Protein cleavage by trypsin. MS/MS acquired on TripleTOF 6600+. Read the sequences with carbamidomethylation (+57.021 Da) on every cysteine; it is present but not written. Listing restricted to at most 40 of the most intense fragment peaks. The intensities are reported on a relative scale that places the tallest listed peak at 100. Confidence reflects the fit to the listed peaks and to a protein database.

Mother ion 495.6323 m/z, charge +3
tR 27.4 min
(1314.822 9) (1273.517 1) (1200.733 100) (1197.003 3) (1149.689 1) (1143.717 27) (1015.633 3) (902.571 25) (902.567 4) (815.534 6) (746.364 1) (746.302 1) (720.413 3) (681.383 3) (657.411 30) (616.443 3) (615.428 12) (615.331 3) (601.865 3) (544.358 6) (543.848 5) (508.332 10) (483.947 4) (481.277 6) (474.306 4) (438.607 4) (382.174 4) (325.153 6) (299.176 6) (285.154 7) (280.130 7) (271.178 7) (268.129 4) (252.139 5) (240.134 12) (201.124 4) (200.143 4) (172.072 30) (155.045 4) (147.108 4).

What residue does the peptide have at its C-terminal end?
Lysine, i.e. K.

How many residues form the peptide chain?
16 residues.

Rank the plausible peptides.
GNIGGAISSIGGLLKK
Conf.: 99%

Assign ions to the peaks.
{"b2-NH3": 155.045, "b2": 172.072, "internal IS": 201.124, "b3-NH3": 268.129, "b3": 285.154, "b4-NH3": 325.153, "b5-NH3": 382.174, "y14³⁺": 438.607, "y10²⁺": 508.332, "y11²⁺": 543.848, "y14²⁺": 657.411, "y8": 815.534, "y9": 902.567, "y12": 1143.717, "y13": 1200.733}